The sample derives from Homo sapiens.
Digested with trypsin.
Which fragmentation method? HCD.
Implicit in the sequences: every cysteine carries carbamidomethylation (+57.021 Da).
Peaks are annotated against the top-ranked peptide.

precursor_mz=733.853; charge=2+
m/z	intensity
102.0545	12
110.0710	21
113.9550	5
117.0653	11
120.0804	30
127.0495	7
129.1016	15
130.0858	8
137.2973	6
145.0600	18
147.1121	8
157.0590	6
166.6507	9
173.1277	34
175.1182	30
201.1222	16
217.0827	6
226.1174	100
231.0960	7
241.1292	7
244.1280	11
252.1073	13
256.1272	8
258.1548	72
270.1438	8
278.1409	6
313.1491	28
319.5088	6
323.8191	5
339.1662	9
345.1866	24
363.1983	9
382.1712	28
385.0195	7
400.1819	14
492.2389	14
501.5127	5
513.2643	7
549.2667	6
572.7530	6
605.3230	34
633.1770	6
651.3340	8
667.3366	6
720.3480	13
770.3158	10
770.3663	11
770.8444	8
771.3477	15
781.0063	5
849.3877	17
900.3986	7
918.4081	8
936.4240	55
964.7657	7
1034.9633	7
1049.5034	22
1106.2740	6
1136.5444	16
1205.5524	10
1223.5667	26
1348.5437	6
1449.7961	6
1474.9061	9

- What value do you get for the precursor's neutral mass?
  The expression (m/z − 1.00728) × 2 evaluates to 1465.691 Da.

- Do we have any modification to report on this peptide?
  Yes, namely carbamylation on the N-terminus.

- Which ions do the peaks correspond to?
  102.0545 is immonium E, 117.0653 is a1, 145.0600 is b1, 173.1277 is internal SL-CO, 175.1182 is y1, 201.1222 is internal SL, 217.0827 is internal SE, 226.1174 is b2-H2O, 244.1280 is b2, 258.1548 is y2-H2O, 313.1491 is b3-H2O, 345.1866 is y3-H2O, 363.1983 is y3, 400.1819 is b4-H2O, 492.2389 is y4, 513.2643 is b5-H2O, 605.3230 is y5, 720.3480 is y6, 849.3877 is y7, 918.4081 is y8-H2O, 936.4240 is y8, 1049.5034 is y9, 1136.5444 is y10, 1205.5524 is y11-H2O, 1223.5667 is y11

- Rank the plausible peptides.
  {"(+43.01)-TVSSLSEDLESTR": "99%"}

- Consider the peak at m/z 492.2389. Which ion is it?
  m/z 492.2389 corresponds to y4, i.e. the last 4 residues (ESTR), charge 1+.

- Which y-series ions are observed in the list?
  y1, y3, y4, y5, y6, y7, y8, y9, y10 and y11.

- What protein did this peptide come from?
  Multimerin-1 (MMRN1, Q13201), residues 412 to 424.